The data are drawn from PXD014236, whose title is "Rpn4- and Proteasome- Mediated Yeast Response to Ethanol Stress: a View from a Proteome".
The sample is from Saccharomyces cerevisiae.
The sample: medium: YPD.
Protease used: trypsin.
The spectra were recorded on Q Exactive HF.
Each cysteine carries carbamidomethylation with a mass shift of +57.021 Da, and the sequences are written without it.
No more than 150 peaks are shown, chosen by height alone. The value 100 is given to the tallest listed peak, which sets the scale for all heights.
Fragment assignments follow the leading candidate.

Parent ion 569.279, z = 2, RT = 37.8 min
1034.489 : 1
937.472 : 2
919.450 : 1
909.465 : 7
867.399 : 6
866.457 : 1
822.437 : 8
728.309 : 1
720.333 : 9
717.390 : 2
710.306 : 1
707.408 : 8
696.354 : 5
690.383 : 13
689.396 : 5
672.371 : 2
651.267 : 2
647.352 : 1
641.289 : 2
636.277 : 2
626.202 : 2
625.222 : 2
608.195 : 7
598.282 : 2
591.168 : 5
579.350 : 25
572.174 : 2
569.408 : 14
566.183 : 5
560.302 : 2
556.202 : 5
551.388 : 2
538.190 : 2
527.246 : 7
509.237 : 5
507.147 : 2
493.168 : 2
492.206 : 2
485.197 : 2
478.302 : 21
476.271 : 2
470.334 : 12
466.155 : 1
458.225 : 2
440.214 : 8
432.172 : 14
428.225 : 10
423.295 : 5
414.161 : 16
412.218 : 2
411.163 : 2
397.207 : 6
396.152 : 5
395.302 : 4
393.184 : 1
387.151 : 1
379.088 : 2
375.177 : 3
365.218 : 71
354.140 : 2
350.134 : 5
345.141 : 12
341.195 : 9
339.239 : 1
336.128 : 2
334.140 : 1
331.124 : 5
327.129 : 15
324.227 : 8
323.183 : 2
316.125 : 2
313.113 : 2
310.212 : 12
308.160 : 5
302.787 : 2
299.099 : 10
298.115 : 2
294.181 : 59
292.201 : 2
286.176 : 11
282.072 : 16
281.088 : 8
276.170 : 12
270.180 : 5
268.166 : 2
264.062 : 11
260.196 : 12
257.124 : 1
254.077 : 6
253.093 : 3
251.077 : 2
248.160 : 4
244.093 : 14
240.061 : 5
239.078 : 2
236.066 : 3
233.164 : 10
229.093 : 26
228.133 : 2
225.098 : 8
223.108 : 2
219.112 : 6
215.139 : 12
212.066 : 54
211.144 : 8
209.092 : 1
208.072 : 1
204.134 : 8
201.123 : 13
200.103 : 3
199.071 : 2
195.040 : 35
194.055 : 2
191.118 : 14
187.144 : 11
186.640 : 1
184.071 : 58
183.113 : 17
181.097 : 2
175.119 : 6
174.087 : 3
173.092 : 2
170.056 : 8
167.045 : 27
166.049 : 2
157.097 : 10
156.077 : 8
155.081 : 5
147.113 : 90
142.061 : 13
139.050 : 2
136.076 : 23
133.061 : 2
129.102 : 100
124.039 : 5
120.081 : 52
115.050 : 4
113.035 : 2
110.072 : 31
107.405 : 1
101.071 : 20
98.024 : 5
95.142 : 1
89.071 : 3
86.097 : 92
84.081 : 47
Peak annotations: 147.113 is y1 +K; 294.181 is y2 +F; 365.218 is y3 +A; 478.302 is y4 +I; 579.350 is y5 +T; 707.408 is y6 +Q; 822.437 is y7 +D; 909.465 is y8 +S; 229.093 is b2 +NN; 316.125 is b3 +S; 129.102 is y1-H2O; 276.170 is y2-H2O; 689.396 is y6-H2O; 690.383 is y6-NH3; 212.066 is b2-NH3; 298.115 is b3-H2O; 299.099 is b3-NH3; 268.166 is int. TIA-H2O; 286.176 is int. TIA; 313.113 is int. SDQ-H2O; 327.129 is int. DQT-H2O; 331.124 is int. SDQ; 345.141 is int. DQT; 432.172 is int. SDQT; 458.225 is int. DQTI; 84.081 is imm. K-NH3; 86.097 is imm. L/I; 101.071 is imm. Q; 120.081 is imm. F
Match: NNSDQTIAFK
Posterior probability: 99%
Formula: C48H76N14O18
Calculated mass: 1136.5462 Da
Bond coverage: 8 of 9
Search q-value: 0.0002
Protein: Vesicle-associated membrane protein-associated protein SCS2 (SCS2, P40075)
Organism: Saccharomyces cerevisiae
Measured neutral mass: 1136.543 Da
Stretches of unproven order: none